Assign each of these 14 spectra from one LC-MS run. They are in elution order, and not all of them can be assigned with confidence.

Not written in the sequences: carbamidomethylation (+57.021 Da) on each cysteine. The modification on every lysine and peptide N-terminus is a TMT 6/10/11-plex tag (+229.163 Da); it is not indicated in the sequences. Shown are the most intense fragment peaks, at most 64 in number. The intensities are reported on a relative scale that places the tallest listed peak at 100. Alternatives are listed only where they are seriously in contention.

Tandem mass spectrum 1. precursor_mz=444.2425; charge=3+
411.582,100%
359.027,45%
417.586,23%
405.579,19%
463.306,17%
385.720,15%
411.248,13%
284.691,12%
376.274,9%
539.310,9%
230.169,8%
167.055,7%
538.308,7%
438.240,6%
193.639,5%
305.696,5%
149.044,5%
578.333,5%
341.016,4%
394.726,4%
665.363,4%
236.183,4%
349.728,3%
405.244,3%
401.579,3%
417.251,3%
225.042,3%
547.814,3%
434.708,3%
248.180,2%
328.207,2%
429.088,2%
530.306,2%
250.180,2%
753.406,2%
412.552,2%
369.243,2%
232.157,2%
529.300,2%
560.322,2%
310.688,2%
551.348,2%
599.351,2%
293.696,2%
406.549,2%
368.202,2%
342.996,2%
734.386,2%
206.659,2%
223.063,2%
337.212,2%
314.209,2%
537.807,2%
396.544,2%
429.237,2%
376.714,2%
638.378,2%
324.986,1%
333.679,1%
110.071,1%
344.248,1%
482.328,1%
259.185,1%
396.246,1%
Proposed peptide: RLS(ph)SDSK - probable, 95%
Mods: phosphorylation on S3 | Monoisotopic mass: 1329.7059 Da | Bonds covered: 6 of 6 | Protein match: Scaffold attachment factor B1 isoform X1 (safb, A0AC58IDS4) | Protein positions: 517-523 | Residues the ladder does not order: none
Identified fragments:
411.582 precursor-H3PO4+++
463.306 y2+
385.720 b5-H3PO4++
284.691 b3-H3PO4++
376.274 y1+
230.169 tag ion
438.240 precursor-H2O+++
193.639 b1++
578.333 y3+
665.363 y4+
434.708 b5++
328.207 b4-H3PO4++
250.180 b2++
232.157 y2++
560.322 y3-H2O+
734.386 y5-H3PO4+
429.237 b6-H3PO4++
333.679 b3++
482.328 b2-NH3+

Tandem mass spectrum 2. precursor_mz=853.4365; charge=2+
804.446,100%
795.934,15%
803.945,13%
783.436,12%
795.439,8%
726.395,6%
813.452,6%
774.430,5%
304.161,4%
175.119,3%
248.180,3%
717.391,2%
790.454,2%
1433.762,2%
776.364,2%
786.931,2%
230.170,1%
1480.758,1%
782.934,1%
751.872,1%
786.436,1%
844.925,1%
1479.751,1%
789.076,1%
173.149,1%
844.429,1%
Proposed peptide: S(ph)FSREKEER - possible, 60%; or SFS(ph)REKEER - unlikely, 30%
Protein match: Eukaryotic translation initiation factor 4 gamma 1-like isoform X1 (eif4g1b, A0AC58HE06) | Protein positions: 1264-1272
Identified fragments under the best match:
804.446 precursor-H3PO4++
304.161 y2+
175.119 y1+
717.391 b8-H3PO4++
790.454 y4+
1433.762 b8-H3PO4+
230.170 tag ion
844.925 precursor-NH3++
844.429 precursor-H2O++

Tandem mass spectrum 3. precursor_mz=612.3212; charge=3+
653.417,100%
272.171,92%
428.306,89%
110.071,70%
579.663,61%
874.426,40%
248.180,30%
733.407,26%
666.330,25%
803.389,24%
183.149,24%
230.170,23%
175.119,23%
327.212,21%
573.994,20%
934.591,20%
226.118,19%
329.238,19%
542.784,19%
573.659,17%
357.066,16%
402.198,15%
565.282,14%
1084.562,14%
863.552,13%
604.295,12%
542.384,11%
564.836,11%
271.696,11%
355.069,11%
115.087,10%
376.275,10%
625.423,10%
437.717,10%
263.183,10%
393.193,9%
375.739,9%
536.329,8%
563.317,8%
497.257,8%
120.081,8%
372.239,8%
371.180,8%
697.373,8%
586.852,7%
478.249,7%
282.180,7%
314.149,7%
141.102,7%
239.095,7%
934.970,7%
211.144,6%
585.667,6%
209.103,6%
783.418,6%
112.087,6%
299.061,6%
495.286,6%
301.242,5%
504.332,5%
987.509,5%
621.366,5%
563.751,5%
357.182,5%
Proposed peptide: VVPQPIAHTSHS(ph)PR - confident, 98%
Mods: phosphorylation on S12 | Monoisotopic mass: 1833.9454 Da | Bonds covered: 9 of 13 | Protein match: Histone deacetylase complex subunit SAP130a (sap130a, F1REK0) | Protein positions: 436-449 | Residues the ladder does not order: P3-Q4, P5-I6, S10-S12
Identified fragments:
653.417 b4+
272.171 y2+
428.306 b2+
110.071 imm(H)
579.663 precursor-H3PO4+++
874.426 y8-H3PO4+
733.407 b12-H3PO4++
666.330 y6-H3PO4+
803.389 y7-H3PO4+
183.149 int. PI-CO
230.170 tag ion
175.119 y1+
934.591 b7+
226.118 int. PQ
329.238 b1+
542.784 y10-H3PO4++
402.198 y7-H3PO4++
565.282 y5-H3PO4+
1084.562 y10-H3PO4+
863.552 b6+
625.423 a4+
437.717 y8-H3PO4++
536.329 b8++
586.852 b9++
478.249 y4-H3PO4+
282.180 int. PIA
211.144 int. PI
209.103 int. AH
112.087 imm(R-NH3)
301.242 a1+
987.509 y9-H3PO4+
621.366 b10-H2O++

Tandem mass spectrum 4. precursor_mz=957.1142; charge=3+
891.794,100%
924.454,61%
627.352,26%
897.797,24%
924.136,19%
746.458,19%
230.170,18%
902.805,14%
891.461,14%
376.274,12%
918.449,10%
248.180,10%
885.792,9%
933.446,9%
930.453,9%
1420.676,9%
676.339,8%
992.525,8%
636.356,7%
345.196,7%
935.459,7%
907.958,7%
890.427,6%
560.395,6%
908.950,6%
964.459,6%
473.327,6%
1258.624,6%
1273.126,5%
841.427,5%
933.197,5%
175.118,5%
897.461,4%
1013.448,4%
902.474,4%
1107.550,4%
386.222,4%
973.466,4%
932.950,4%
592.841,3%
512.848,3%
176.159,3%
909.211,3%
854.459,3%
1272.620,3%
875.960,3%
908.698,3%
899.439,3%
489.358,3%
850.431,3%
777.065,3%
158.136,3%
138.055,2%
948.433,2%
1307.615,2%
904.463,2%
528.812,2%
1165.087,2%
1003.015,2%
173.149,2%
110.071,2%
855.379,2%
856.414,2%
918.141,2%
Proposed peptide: DKS(ph)REQS(ph)PSEDMDGEALK - probable, 95%
Mods: phosphorylation on S3 and phosphorylation on S7 | Monoisotopic mass: 2868.3222 Da | Bonds covered: 8 of 17 | Protein match: DNA helicase (atrx, A0A8M9QKH6) | Protein positions: 597-614 | Residues the ladder does not order: K2-S7, P8-E10, M12-D13, G14-E15
Identified fragments:
924.454 precursor-H3PO4+++
746.458 y5+
230.170 tag ion
376.274 y1+
1420.676 y11+
676.339 b7-H3PO4++
992.525 y7+
345.196 b1+
560.395 y3+
1013.448 b13-H3PO4++
1107.550 y8+
592.841 b6-H3PO4++
489.358 y2+
528.812 b5-H3PO4++

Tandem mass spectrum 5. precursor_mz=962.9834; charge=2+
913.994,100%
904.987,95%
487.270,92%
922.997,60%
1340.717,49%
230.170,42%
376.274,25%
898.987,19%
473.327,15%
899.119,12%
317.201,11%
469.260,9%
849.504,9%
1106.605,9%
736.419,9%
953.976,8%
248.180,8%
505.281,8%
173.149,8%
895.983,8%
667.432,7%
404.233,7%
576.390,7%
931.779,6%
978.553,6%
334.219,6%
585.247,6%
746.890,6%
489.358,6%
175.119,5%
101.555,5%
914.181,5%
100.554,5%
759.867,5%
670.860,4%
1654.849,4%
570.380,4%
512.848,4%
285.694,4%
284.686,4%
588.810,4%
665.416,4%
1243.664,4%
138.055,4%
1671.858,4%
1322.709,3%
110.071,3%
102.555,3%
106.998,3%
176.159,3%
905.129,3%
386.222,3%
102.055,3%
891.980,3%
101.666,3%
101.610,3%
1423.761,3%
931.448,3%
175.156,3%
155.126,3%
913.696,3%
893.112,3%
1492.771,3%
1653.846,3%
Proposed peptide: SST(ph)PHQELCSLK - confident, 98%
Mods: phosphorylation on T3 | Monoisotopic mass: 1923.9531 Da | Bonds covered: 11 of 11 | Protein match: La-related protein 1 isoform X1 (larp1, A0A8M9P457) | Protein positions: 435-446 | Residues the ladder does not order: none
Identified fragments:
913.994 precursor-H3PO4++
487.270 b3-H3PO4+
1340.717 y9+
230.170 tag ion
376.274 y1+
317.201 b1+
849.504 y5+
1106.605 y7+
736.419 y4+
953.976 precursor-H2O++
404.233 b2+
576.390 y3+
978.553 y6+
585.247 b3+
489.358 y2+
670.860 y9++
1243.664 y8+
1322.709 y9-H2O+
110.071 imm(H)
386.222 b2-H2O+
102.055 imm(E)
1423.761 y10-H3PO4+

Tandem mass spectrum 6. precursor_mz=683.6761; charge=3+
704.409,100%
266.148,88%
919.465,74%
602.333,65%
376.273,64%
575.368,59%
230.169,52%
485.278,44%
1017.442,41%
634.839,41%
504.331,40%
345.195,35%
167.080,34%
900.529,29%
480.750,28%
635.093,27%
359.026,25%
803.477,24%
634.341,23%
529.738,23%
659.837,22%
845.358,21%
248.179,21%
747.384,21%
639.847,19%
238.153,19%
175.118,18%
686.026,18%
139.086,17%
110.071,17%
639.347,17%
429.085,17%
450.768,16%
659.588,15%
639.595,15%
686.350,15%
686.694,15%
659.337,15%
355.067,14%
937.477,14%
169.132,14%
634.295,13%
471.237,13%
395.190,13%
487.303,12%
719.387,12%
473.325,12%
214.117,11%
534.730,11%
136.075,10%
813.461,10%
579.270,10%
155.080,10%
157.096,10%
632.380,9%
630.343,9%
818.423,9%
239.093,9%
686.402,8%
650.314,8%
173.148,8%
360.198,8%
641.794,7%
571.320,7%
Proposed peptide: NGSYIAM(ox)S(ph)PVEAQK - probable, 95%
Mods: oxidation on M7 and phosphorylation on S8 | Monoisotopic mass: 2048.0055 Da | Bonds covered: 6 of 13 | Protein match: Lysosome membrane protein 2a (scarb2a, Q8JGR8) | Protein positions: 517-530 | Residues the ladder does not order: N1-S8
Identified fragments:
704.409 y4+
376.273 y1+
575.368 y3+
230.169 tag ion
485.278 y7-H3PO4++
504.331 y2+
900.529 y6+
803.477 y5+
747.384 b5-NH3+
450.768 y6++
634.295 b4-NH3+
471.237 b3-NH3+
487.303 y2-NH3+
136.075 imm(Y)
818.423 b6-NH3+
686.402 y4-H2O+

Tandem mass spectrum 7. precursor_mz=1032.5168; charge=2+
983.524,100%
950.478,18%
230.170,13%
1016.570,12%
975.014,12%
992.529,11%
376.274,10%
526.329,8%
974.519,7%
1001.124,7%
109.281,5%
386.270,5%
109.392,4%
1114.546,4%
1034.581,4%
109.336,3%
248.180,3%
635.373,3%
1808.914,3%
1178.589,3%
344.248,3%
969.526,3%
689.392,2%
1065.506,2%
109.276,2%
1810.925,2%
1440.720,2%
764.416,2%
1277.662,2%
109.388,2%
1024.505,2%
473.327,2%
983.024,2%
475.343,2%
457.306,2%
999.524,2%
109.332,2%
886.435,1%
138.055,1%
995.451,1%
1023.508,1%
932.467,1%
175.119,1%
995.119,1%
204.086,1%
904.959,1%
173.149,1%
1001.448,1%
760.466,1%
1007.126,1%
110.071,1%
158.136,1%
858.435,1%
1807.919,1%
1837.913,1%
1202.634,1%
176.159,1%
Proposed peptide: RAS(ph)YVIDGEECVK - confident, 99%
Mods: phosphorylation on S3 | Monoisotopic mass: 2063.0164 Da | Bonds covered: 11 of 12 | Residues the ladder does not order: G8-E9
Identified fragments:
983.524 precursor-H3PO4++
950.478 y6+
230.170 tag ion
1016.570 b7-H3PO4+
376.274 y1+
526.329 b3-H3PO4+
386.270 b1+
1114.546 b7+
635.373 y3+
1178.589 y8+
689.392 b4-H3PO4+
1065.506 y7+
1440.720 y10+
764.416 y4+
1277.662 y9+
475.343 y2+
457.306 b2+
999.524 b6+
886.435 b5+
1023.508 precursor-H2O++
932.467 y6-H2O+
858.435 a5+
1202.634 b9-H3PO4+

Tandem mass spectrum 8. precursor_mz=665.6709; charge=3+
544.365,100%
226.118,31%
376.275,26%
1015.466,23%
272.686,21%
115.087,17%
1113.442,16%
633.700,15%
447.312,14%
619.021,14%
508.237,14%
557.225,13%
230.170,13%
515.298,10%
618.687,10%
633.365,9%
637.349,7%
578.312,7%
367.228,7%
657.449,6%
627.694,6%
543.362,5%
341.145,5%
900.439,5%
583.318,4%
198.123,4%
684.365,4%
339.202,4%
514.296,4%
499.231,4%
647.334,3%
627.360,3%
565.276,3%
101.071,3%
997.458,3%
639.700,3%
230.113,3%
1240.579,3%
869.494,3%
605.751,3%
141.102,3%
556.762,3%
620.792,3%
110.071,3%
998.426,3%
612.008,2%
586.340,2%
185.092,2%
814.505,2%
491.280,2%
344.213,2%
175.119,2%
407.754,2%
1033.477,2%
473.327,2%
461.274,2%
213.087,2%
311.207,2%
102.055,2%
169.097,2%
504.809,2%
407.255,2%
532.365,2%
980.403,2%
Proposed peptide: HFS(ph)TSEDPQIPAK - likely, 80%; or HFST(ph)SEDPQIPAK - unlikely, 10%; or HFSTS(ph)EDPQIPAK - unlikely, 5%
Protein match: Protein phosphatase 1 regulatory subunit 3G (si:ch211-152c8.5, A0A8M2B9X2) | Protein positions: 110-122
Identified fragments under the best match:
544.365 y3+
226.118 int. PQ
376.275 y1+
1015.466 b7-H3PO4+
272.686 y3++
1113.442 b7+
447.312 y2+
508.237 b7-H3PO4++
557.225 b7++
230.170 tag ion
367.228 b1+
657.449 y4+
341.145 int. DPQ
900.439 b6-H3PO4+
583.318 b3-H3PO4+
198.123 int. PQ-CO
684.365 b4-H3PO4+
339.202 int. PQI
514.296 b2+
101.071 imm(Q)
1240.579 b9-H3PO4+
605.751 b8++
141.102 int. PA-CO
556.762 b8-H3PO4++
620.792 b9-H3PO4++
110.071 imm(H)
185.092 int. DP-CO
213.087 int. DP
102.055 imm(E)
169.097 int. PA
980.403 b6-H2O+

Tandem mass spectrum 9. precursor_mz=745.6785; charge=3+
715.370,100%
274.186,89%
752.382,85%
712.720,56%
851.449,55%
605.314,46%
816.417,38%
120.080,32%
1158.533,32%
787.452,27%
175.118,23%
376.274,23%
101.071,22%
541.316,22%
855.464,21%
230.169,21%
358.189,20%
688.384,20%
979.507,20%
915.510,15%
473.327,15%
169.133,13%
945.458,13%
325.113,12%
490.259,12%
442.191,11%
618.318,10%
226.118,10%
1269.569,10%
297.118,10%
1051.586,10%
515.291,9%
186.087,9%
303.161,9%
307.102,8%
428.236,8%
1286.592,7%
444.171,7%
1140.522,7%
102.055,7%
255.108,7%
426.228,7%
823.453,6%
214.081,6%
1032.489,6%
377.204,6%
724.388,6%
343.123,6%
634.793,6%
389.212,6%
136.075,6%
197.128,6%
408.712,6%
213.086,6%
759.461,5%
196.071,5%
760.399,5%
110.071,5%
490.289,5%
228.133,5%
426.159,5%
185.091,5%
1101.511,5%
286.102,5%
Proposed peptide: M(ox)LDFVQGS(ph)SETPQTDVR - probable, 90%; or M(ox)LDFVQGSS(ph)ETPQTDVR - unlikely, 5%
Mods: oxidation on M1 and phosphorylation on S8 | Monoisotopic mass: 2234.0129 Da | Bonds covered: 15 of 16 | Protein match: Neutral alpha-glucosidase AB (ganabb, F1Q6Z9) | Protein positions: 331-347 | Residues the ladder does not order: G7-S8
Identified fragments under the best match:
715.370 y6+
274.186 y2+
752.382 b4+
851.449 b5+
605.314 b3+
816.417 y7+
120.080 imm(F)
1158.533 y11-H3PO4+
787.452 b5-CH4SO+
175.118 y1+
101.071 imm(Q)
541.316 b3-CH4SO+
230.169 tag ion
358.189 y6++
688.384 b4-CH4SO+
979.507 b6+
915.510 b6-CH4SO+
945.458 y8+
490.259 y4+
442.191 int. PQTD
618.318 y5+
226.118 int. PQ
186.087 int. QG
1286.592 y12-H3PO4+
102.055 imm(E)
823.453 a5+
1032.489 y9+
377.204 b1+
724.388 a4+
389.212 y3+
408.712 y7++
490.289 b2+
228.133 int. VQ
1101.511 y10-H3PO4+

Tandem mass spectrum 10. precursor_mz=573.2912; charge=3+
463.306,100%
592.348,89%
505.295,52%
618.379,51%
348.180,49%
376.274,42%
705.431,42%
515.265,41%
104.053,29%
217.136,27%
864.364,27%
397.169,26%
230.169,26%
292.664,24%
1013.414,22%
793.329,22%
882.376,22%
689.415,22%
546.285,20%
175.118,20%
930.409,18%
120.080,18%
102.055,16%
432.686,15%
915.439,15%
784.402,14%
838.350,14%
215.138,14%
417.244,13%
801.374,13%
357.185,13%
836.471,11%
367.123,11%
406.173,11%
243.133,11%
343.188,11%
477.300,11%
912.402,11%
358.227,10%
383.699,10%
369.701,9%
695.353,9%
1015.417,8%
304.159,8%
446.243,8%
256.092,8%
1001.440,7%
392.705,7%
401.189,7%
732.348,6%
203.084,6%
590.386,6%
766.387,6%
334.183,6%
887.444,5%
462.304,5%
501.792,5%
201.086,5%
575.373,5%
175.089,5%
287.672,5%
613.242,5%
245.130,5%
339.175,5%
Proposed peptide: SES(ph)PTAMLESK - probable, 85%; or other - unlikely, 15%
Mods: phosphorylation on S3 | Monoisotopic mass: 1716.8411 Da | Bonds covered: 7 of 10 | Protein match: Bromodomain-containing protein 3b isoform X1 (brd3b, A0AC58JHJ2) | Protein positions: 244-254 | Residues the ladder does not order: S1-E2, P4-A6
Identified fragments:
463.306 y2+
592.348 y3+
376.274 y1+
705.431 y4+
515.265 b3-H3PO4+
104.053 imm(M)
217.136 int. ML-CO
864.364 b6-H2O+
230.169 tag ion
1013.414 b7+
793.329 b5-H2O+
882.376 b6+
102.055 imm(E)
915.439 b7-H3PO4+
784.402 b6-H3PO4+
215.138 int. LE-CO
836.471 y5+
243.133 int. LE
446.243 b2+
203.084 int. AM
175.089 int. AM-CO
287.672 y3-H2O++
613.242 b3+
245.130 int. ML

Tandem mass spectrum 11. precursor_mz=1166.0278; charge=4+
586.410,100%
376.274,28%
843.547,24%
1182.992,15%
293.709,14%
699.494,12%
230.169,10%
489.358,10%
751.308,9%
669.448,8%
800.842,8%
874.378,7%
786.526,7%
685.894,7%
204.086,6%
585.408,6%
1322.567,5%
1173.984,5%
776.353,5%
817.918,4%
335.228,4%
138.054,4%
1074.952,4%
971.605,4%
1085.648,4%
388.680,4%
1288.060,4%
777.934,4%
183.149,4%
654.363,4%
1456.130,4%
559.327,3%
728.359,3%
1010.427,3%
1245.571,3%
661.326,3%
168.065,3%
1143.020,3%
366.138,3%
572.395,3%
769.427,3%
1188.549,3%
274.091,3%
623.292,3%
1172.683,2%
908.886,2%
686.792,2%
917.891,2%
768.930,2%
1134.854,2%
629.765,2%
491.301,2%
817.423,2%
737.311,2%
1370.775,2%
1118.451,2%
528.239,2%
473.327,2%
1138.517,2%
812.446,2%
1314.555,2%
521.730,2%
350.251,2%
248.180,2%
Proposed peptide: CRDDEHSENEVFSGQESEPIS(ph)PTSPS(ph)PTSNQGSLPLK - possible, 60%; or CRDDEHSENEVFSGQESEPIS(ph)PTS(ph)PSPTSNQGSLPLK - unlikely, 20%; or CRDDEHSENEVFSGQESEPISPTS(ph)PS(ph)PTSNQGSLPLK - unlikely, 10%
Protein match: Eukaryotic translation initiation factor 4B (eif4bb, F1Q8G3) | Protein positions: 441-477
Identified fragments under the best match:
586.410 y3+
376.274 y1+
843.547 y6+
1182.992 b18++
293.709 y3++
699.494 y4+
230.169 tag ion
489.358 y2+
751.308 b10++
800.842 b11++
874.378 b12++
786.526 y5+
685.894 y11++
1322.567 b21-H3PO4++
1173.984 b18-H2O++
776.353 b4+
817.918 y13++
1074.952 b16++
971.605 y7+
1085.648 y8+
388.680 b4++
1288.060 b20++
1010.427 b15++
661.326 b3+
769.427 y13-H3PO4++ isotope
1172.683 y9+
908.886 b13-H2O++
686.792 b9++
917.891 b13++
768.930 y13-H3PO4++
629.765 b8++
1370.775 y11+
528.239 int. PTSNQ
812.446 y14-H3PO4++
521.730 b6++
350.251 y4++

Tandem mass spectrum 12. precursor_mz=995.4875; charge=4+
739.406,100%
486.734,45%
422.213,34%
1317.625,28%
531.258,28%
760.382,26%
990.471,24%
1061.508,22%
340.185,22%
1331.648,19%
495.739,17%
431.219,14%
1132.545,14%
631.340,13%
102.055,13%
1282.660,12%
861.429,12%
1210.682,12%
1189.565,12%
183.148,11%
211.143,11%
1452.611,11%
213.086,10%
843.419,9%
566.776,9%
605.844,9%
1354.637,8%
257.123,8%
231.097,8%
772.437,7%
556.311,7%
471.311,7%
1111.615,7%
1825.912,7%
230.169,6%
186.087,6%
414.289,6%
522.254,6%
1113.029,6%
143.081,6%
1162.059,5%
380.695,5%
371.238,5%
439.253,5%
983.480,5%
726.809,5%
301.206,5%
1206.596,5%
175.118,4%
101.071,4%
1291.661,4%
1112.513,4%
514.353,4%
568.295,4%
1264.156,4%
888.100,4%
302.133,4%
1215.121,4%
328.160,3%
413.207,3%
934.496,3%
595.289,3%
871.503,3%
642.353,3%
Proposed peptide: ALGCETEAAGQPLEVEEGKVPSSTCT(ph)PPSSPVR - possible, 40%; or ALGCETEAAGQPLEVEEGKVPSS(ph)TCTPPSSPVR - unlikely, 30%; or ALGCETEAAGQPLEVEEGKVPS(ph)STCTPPSSPVR - unlikely, 15%; or ALGCETEAAGQPLEVEEGKVPSST(ph)CTPPSSPVR - unlikely, 10%
Protein match: Alpha-adducin (add1, A0A8M9PQG8) | Protein positions: 717-749
Identified fragments under the best match:
739.406 y7+
1317.625 b11+
760.382 b5+
990.471 b7+
1061.508 b8+
340.185 int. PLE
1331.648 y22++
1132.545 b9+
631.340 b4+
102.055 imm(E)
1282.660 y22-H3PO4++
861.429 b6+
1189.565 b10+
183.148 int. PL-CO
211.143 int. PL
1452.611 y13+
213.086 int. ET-H2O
843.419 b6-H2O+
1354.637 y13-H3PO4+
257.123 int. AGQ
231.097 int. ET
471.311 b3+
230.169 tag ion
186.087 int. GQ
414.289 b2+
143.081 int. AA
1162.059 y19++
371.238 y3+
439.253 int. PLEV
983.480 y16++
726.809 y13++
301.206 b1+
175.118 y1+
101.071 imm(Q)
514.353 int. GKV
568.295 int. PLEVE
1264.156 b20++
888.100 y22+++
302.133 int. TEA
328.160 int. AAGQ
934.496 y16-H3PO4++
642.353 y6+

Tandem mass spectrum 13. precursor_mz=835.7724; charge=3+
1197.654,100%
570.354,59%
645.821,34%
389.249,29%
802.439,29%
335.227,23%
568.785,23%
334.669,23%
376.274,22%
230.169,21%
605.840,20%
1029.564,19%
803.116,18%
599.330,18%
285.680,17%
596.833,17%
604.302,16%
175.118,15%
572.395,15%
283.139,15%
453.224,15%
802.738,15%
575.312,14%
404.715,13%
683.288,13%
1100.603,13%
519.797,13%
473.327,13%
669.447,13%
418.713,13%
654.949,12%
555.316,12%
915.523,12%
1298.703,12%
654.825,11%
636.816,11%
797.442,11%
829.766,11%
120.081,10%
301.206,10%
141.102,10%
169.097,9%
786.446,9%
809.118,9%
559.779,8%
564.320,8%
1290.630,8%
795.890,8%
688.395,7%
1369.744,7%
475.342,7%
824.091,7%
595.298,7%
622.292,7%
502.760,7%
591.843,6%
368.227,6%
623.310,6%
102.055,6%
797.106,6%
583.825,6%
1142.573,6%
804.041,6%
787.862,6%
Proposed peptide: TRT(ph)PASVNATPANINIADLTR - likely, 75%; or T(ph)RTPASVNATPANINIADLTR - unlikely, 20%
Protein match: Transcription elongation factor SPT6 (supt6h, Q8UVK2) | Protein positions: 1520-1540
Identified fragments under the best match:
1197.654 y11+
570.354 b3-H3PO4+
645.821 b10-H2O++
389.249 y3+
802.439 y7+
568.785 b8++
334.669 b3++
230.169 tag ion
605.840 b10-H3PO4++
1029.564 y9+
803.116 precursor-H3PO4+++
599.330 y11++
285.680 b3-H3PO4++
604.302 b9++
175.118 y1+
283.139 int. PAN
453.224 b6-H2O++
575.312 y5+
1100.603 y10+
519.797 b8-H3PO4++
418.713 b5++
555.316 b9-H3PO4++
915.523 y8+
1298.703 y12+
654.825 b10++
829.766 precursor-H2O+++
141.102 int. PA-CO
169.097 int. PA
559.779 b8-H2O++
1290.630 b10-H2O+
795.890 b13++
688.395 y6+
1369.744 y13+
595.298 b9-H2O++
502.760 b7-H2O++

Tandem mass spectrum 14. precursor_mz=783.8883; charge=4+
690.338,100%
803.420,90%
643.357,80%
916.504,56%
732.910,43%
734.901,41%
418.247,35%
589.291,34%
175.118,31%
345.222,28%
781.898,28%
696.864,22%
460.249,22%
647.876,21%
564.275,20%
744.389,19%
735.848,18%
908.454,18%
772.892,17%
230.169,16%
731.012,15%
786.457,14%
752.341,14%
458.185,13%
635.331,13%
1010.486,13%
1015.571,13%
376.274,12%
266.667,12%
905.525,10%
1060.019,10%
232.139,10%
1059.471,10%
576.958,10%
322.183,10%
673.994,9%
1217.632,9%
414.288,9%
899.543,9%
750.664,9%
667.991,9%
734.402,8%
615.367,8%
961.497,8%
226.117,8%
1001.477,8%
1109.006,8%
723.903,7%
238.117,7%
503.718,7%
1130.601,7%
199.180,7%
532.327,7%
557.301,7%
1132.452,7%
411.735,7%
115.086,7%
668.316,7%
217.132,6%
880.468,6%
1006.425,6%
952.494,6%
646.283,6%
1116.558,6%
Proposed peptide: STPQPAS(ph)GKST(ph)PSASDVLLTEDAVR - possible, 60%; or STPQPAS(ph)GKS(ph)TPSASDVLLTEDAVR - unlikely, 30%
Protein match: Transcription initiation factor IIF subunit alpha (gtf2f1, A0AB32T7Y2) | Protein positions: 480-504
Identified fragments under the best match:
690.338 y6+
803.420 y7+
643.357 b4+
916.504 y8+
418.247 b2+
589.291 y5+
175.118 y1+
345.222 y3+
781.898 b11-H3PO4++
696.864 b9++
460.249 y4+
647.876 b9-H3PO4++
230.169 tag ion
458.185 int. PSASD
1010.486 b16-H3PO4++
1015.571 y9+
1060.019 b17-H3PO4++
1059.471 b16++
1217.632 y11+
615.367 a4+
226.117 int. PQ
1109.006 b17++
1130.601 y10+
880.468 b7-H3PO4+
1116.558 b18-H3PO4++

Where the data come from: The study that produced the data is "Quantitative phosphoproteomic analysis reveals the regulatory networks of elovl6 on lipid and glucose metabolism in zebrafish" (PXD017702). Sample source (organism): Danio rerio. Experimental condition: material: liver; extract: IMAC phosphopeptide enrichment; tmt mix: wild type and elovl6 knockout livers. The digest was prepared with trypsin. Instrument: Q Exactive Plus, HCD.